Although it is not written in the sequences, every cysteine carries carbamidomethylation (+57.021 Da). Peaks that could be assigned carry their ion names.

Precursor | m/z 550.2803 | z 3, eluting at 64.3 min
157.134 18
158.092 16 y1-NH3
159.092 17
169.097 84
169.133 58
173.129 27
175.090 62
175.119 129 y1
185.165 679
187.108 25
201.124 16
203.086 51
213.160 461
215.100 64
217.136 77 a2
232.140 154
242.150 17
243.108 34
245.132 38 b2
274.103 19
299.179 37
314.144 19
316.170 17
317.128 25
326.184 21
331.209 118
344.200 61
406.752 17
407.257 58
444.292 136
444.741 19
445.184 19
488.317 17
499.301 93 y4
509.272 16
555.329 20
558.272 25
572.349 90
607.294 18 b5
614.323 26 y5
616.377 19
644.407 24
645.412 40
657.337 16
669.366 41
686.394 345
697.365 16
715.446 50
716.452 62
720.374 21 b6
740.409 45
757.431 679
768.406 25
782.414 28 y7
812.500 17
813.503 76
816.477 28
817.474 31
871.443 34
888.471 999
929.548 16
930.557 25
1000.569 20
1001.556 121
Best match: FPHPQLM(ox)PADPVQR
Assignment confidence: 90%
Also possible: none close
Molecular formula: C74H113N21O20S
Theoretical neutral mass: 1647.8191 Da
Explained intensity: 8%
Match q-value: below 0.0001
Protein: Stringent starvation protein A (sspA, Q1LIC7)
Location: 74-87
Observed mass: 1647.819 Da
Likely also present: VLMANQLVGR, 2+, precursor 550.82. Ions: 213.160: b2, 232.140: y2, 331.209: y3, 344.200: b3, 444.292: y4, 572.349: y5, 657.337: b6, 686.394: y6, 757.431: y7, 888.471: y8, 1001.556: y9

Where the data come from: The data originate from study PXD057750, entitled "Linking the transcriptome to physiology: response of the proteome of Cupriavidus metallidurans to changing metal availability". Derived from Cupriavidus metallidurans CH34. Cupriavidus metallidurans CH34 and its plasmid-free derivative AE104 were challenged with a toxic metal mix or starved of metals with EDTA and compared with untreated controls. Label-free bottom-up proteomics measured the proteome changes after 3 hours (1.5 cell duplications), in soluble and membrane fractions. Ultrasonication, ultracentrifugation into soluble and membrane fractions, SP3 digestion with trypsin/Lys-C, C18 cleanup; 180 min nanoLC gradient, Orbitrap Exploris 480 with FAIMS, label-free. Sample conditions: medium: Tris-buffered mineral salt medium with sodium gluconate. The digestion used trypsin. Which instrument and fragmentation? Orbitrap Exploris 480 and HCD.